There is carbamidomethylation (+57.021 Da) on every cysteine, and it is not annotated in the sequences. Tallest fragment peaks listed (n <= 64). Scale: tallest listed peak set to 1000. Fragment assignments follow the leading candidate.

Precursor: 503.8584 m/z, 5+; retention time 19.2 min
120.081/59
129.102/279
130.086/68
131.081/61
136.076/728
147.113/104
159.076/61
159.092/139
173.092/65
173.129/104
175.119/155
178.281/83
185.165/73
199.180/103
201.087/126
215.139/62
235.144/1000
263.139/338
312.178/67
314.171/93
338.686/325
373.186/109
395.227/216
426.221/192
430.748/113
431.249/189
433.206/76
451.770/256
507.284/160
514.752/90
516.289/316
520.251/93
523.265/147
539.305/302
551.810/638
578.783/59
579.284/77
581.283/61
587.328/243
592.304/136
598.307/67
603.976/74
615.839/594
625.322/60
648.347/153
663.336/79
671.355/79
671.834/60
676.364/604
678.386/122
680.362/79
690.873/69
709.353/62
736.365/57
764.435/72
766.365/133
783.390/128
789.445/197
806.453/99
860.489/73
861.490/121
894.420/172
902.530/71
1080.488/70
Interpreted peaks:
* 175.12 = y1+
* 312.18 = y2+
* 426.22 = y3+
* 539.31 = y4+
* 676.36 = y5+
* 338.69 = y5++
* 789.45 = y6+
* 395.23 = y6++
* 902.53 = y7+
* 451.77 = y7++
* 516.29 = y8++
* 551.81 = y9++
* 587.33 = y10++
* 615.84 = y11++
* 680.36 = y12++
* 603.98 = y16+++
* 263.14 = b2+
* 514.75 = b9++
* 578.78 = b10++
* 507.28 = y8-H2O++
* 671.36 = y12-H2O++
* 235.14 = a2+
* 131.08 = int GT-CO
* 159.08 = int GT
* 173.09 = int AE-CO
* 201.09 = int AE
* 314.17 = int AEL
* 136.08 = immonium Y
* 159.09 = immonium W
* 579.28 = b10++ M+1
Potential peptides:
#1 YVGTWVHGQQEGAAELIHLNHR | 0.99
PTMs: none
Molecular formula: C112H167N35O32
Precursor mass error: +1.6 ppm
Source protein: Radial spoke head 1 homolog (Rsph1, Q8VIG3)
Protein positions: 137-158
Species: Mus musculus
Measured neutral mass: 2514.256 Da
Order taken from the database: Y1-V2, G3-V6, H7-Q9
Likely interfering peptide: TRDFKPGDLIFAK [z=3] - y1+ 147.11, b3+ 373.19, b4+ 520.25, b5+ 648.35, y8+ 860.49

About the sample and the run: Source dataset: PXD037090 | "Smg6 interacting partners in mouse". The sample was obtained from Mus musculus. The digestion used trypsin. The instrument was LTQ Orbitrap Elite, and the fragmentation method was HCD.